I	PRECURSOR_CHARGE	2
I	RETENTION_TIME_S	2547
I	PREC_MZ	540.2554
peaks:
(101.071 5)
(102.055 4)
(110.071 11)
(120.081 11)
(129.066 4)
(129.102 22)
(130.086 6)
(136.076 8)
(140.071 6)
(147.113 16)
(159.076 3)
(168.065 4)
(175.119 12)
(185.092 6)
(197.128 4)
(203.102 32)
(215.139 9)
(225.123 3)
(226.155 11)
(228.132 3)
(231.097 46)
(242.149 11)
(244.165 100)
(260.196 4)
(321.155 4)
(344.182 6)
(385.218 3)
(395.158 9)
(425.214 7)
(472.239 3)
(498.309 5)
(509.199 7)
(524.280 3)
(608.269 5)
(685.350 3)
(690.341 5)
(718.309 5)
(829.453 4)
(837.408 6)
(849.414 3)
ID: TEIQVNC[+47.9847]PK (prob. 0.90)
Modified residues: trioxidation on C7; Precursor mass error: -0.2 ppm; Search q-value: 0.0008; Source protein: Synaptophysin-like protein 1 (Sypl1, O09117); Protein positions: 58-66; Protein's organism: Mus musculus; Precursor neutral mass: 1078.496 Da
Fragment matches: y2+ 244.165, b2+ 231.097, a2+ 203.102, y1-H2O+ 129.102, y1+ 147.113, IQ internal 242.149, y2-H2O+ 226.155, y3+ 395.158, y4+ 509.199, y7++ 425.214, b3+ 344.182, y1-NH3+ 130.086, y5+ 608.269, immonium Q 101.071, immonium E 102.055, QV internal 228.132, b4+ 472.239, y7+ 849.414, b6+ 685.350

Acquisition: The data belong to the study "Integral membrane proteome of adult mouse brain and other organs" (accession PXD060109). This one is from Mus musculus. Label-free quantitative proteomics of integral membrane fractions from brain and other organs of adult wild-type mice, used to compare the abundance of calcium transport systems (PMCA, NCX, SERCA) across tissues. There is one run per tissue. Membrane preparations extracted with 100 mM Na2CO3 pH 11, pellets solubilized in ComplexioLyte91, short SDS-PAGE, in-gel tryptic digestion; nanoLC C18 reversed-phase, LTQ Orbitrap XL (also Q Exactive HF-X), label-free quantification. Digestion of the proteins employed trypsin.